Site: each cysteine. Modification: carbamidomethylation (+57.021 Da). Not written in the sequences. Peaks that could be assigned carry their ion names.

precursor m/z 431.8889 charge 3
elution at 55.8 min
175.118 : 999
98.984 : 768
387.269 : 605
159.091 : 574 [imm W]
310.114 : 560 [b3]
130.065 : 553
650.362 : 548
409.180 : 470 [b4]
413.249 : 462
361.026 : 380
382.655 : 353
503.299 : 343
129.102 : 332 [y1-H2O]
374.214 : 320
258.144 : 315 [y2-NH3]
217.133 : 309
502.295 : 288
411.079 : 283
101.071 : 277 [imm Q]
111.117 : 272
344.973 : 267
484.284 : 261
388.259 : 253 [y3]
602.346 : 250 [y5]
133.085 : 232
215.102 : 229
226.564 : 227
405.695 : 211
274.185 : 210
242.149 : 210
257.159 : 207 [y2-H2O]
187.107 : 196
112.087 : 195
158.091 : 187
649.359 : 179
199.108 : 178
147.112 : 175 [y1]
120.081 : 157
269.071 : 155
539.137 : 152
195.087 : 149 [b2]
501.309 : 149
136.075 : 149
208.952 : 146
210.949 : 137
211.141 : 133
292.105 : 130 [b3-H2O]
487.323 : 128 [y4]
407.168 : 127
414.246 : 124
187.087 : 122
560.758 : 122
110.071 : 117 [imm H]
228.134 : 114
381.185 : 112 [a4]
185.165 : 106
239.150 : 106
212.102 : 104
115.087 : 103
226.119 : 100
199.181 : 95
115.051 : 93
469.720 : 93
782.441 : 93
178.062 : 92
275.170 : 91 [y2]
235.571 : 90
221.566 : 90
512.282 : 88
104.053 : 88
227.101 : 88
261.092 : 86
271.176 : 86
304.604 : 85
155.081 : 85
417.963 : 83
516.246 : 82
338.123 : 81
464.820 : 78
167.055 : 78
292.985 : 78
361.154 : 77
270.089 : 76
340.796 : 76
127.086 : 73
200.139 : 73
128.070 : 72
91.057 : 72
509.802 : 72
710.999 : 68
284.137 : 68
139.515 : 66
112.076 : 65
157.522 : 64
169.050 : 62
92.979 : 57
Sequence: GHDVPWDVLQK [99%]
Mods: none
Molecular formula: C59H88N16O17
Calculated monoisotopic mass: 1292.6513 Da
Precursor mass error: -5.0 ppm
Matched intensity: 22%
Cleavages seen: 8 of 10
Protein: Serine--tRNA ligase (serS, A0A0K2GAW0)
Taxon: Nitrospira moscoviensis
Precursor neutral mass: 1292.645 Da
Order taken from the database: G1-H2, P5-W6

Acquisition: Source species: Nitrospira moscoviensis. The sample: run type: fraction series; strain: M-1; genome: NZ_CP011801.1; material: cells; medium: NOB mineral salts medium with nitrite; setting: membrane bioreactor, steady state; extract: soluble protein fraction, high pH reversed-phase fractionated; fraction: high pH fraction 5. Proteins were cut into peptides with trypsin. The mass spectrometer was Q Exactive.